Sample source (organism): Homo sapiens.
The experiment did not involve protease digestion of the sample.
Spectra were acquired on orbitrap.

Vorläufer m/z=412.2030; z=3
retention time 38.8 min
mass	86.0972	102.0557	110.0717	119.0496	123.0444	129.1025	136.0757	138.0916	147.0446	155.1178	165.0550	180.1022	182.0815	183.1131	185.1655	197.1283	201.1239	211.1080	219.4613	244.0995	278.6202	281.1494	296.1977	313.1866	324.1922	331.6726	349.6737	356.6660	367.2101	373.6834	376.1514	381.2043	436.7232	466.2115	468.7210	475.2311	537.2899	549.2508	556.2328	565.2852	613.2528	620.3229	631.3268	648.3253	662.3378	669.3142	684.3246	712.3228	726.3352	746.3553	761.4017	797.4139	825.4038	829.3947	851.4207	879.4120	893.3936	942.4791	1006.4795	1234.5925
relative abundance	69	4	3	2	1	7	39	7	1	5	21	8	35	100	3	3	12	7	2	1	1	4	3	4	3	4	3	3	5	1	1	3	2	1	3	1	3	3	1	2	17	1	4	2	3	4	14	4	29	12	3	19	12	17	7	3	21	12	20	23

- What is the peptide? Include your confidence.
  EVIM[+15.9949]DRHGVY
Confidence: high

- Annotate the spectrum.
  86.0972: immonium L/I, 102.0557: a1, 110.0717: immonium H, 136.0757: immonium Y, 182.0815: y1, 201.1239: a2, 211.1080: b2-H2O, 281.1494: y2, 324.1922: b3-H2O, 373.6834: y6^2+, 376.1514: int. IM[+15.9949]D, 468.7210: b8-H2O^2+, 475.2311: y4, 556.2328: int. M[+15.9949]DRH, 631.3268: y5, 746.3553: y6, 829.3947: y7-CH4SO, 879.4120: b7-H2O, 893.3936: y7, 942.4791: y8-CH4SO, 1006.4795: y8, 1234.5925: precursor

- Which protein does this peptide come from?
  E3 ubiquitin-protein ligase TRIM63 (TRIM63, Q969Q1), residues 81 to 90.

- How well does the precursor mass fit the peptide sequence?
  The calculated m/z equals 412.2010; accordingly, the error equals +4.8 ppm.

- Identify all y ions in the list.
  y1, y2, y4, y5, y6, y7 and y8.

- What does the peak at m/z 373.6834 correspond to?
  The m/z 373.6834 peak is y6^2+, meaning the last 6 residues (DRHGVY), charge 2+.